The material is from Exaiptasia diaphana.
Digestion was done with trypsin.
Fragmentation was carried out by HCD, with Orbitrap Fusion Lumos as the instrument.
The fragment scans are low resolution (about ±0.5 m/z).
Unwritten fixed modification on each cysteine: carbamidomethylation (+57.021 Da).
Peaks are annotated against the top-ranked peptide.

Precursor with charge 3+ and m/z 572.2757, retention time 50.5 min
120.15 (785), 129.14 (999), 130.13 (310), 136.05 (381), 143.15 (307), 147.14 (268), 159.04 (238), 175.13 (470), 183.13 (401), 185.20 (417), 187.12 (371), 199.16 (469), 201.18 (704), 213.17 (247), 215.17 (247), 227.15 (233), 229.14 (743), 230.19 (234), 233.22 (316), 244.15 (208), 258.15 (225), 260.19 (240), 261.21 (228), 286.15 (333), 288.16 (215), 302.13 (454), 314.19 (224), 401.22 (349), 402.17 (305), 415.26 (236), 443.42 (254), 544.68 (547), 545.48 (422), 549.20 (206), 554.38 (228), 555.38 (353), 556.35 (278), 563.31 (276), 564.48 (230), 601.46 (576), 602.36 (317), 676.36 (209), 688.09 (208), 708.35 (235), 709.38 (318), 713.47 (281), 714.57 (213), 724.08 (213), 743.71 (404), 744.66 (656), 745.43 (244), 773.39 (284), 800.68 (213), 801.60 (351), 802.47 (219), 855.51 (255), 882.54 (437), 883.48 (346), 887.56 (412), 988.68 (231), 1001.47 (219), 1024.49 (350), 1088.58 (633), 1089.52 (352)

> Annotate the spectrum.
{"175.13": "y1", "773.39": "y5", "1001.47": "y7", "1088.58": "y8", "544.68": "y8^2+", "601.46": "y9^2+", "401.22": "y9^3+", "708.35": "y11^2+", "743.71": "y12^2+", "801.60": "y13^2+", "229.14": "b2", "201.18": "a2", "415.26": "b4 or b8^2+", "136.05": "Y immonium", "1089.52": "y8 iso1"}

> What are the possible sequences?
LDADVISDICM(ox)YKR [99%]

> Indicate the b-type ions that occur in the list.
b2.

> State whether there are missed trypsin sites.
Missed after K13; count 1.

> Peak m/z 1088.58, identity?
m/z 1088.58: y8, the last 8 residues (SDICMYKR), charge 1+.